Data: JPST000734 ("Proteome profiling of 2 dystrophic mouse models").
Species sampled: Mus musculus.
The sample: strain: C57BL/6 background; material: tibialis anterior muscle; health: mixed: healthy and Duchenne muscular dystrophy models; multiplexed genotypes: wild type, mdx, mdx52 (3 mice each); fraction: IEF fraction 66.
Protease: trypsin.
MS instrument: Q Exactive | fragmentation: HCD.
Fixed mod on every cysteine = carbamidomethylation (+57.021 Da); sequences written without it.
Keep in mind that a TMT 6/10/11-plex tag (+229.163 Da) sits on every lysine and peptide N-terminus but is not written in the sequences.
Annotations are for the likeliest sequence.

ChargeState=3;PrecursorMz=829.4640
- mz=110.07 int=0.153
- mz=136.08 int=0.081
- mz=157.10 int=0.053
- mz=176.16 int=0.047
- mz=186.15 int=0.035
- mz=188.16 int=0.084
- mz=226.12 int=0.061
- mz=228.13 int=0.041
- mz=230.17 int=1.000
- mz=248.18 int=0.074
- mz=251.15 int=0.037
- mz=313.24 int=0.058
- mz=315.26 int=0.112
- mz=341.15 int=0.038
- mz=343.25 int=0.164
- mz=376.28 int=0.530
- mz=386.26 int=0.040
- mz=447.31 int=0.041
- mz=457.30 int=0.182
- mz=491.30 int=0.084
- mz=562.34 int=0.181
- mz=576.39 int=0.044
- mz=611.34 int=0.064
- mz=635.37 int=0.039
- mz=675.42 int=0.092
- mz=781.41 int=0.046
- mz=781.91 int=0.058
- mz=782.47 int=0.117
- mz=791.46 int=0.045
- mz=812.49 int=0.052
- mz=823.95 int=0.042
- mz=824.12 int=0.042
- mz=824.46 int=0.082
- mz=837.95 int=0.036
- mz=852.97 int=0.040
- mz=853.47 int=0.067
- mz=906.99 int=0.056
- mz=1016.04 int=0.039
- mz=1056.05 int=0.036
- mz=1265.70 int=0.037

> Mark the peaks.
{"y1": 376.28, "y2": 491.30, "y3": 562.34, "y4": 675.42, "y5": 812.49, "y9": 1265.70, "y13^2": 852.97, "b1": 343.25, "b2": 457.30, "b5": 782.47, "b9^2": 611.34, "b12^2": 781.41, "b13^2": 837.95, "b17^2": 1056.05, "a1": 315.26, "NL internal": 228.13, "LH internal": 251.15, "PEN internal": 341.15, "Imm-H": 110.07, "intact tag": 230.17, "b12^2 M+1": 781.91, "y13^2 M+1": 853.47}

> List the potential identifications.
INPIDRPGEPENLHIADK [confident]

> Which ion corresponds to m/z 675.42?
For m/z 675.42, the assignment is y4: the last 4 residues (IADK), charge 1+.

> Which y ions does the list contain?
y1, y2, y3, y4, y5, y9 and y13.